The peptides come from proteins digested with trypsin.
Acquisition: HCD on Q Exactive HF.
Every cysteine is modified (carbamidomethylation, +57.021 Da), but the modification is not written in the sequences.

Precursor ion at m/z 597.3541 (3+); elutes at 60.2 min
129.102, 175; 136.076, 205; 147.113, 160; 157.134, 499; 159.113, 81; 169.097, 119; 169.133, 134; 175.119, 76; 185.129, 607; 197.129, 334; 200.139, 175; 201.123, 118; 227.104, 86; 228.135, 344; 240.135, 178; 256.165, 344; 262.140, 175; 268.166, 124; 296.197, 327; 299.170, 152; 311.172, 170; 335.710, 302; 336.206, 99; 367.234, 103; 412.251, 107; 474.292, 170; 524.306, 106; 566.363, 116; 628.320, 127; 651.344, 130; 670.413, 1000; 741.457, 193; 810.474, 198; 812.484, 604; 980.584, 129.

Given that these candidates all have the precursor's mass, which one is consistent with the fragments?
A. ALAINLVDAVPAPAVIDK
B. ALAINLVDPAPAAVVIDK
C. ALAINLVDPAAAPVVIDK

Choice C (ALAINLVDPAAAPVVIDK). Match counts for b and y ions: 7 for A, 8 for B and 11 for C.

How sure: 99%
What each peak is:
129.102,y1-H2O
147.113,y1
157.134,a2
169.097,int(PA)
169.133,int(PV-CO)
185.129,b2
197.129,int(PV)
200.139,int(IN-CO)
228.135,int(IN)
240.135,int(PAA)
256.165,b3
262.140,y2
268.166,int(APV)
296.197,int(PVV)
299.170,int(AIN)
311.172,int(PAAA)
335.710,y6++
367.234,int(APVV)
474.292,y4
524.306,int(PVVID)
670.413,y6
741.457,y7
810.474,b8
812.484,y8
980.584,y10